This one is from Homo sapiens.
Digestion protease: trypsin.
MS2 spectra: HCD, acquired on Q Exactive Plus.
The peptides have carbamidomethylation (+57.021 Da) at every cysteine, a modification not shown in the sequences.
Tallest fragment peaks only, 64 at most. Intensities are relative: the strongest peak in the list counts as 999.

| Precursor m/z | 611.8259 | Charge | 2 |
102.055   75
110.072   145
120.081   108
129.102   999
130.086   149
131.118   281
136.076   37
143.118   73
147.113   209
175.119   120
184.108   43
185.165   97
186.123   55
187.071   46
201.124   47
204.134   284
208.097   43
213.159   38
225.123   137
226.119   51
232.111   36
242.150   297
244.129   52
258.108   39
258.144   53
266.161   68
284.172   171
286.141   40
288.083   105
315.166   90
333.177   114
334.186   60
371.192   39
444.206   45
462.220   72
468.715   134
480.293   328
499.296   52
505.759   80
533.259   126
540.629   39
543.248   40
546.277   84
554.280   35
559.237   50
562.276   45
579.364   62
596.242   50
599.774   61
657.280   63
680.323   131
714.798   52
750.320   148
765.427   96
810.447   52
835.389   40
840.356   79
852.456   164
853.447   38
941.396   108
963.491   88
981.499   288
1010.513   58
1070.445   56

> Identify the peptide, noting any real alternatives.
LQESGEVPVHK (prob. 99%)

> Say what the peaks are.
102.06 (Imm-E); 110.07 (Imm-H); 129.10 (y1-H2O); 130.09 (y1-NH3); 147.11 (y1); 225.12 (b2-NH3); 242.15 (b2); 266.16 (y2-H2O); 284.17 (y2); 286.14 (int. GEV); 334.19 (int. PVH); 371.19 (b3); 480.29 (y4); 546.28 (y10-H2O²⁺); 579.36 (y5); 765.43 (y7); 852.46 (y8); 963.49 (y9-H2O); 981.50 (y9)

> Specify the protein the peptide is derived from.
Protein lin-7 homolog A (LIN7A, O14910), residues 39 to 49.

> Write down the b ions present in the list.
b2 and b3.

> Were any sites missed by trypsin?
The peptide contains none.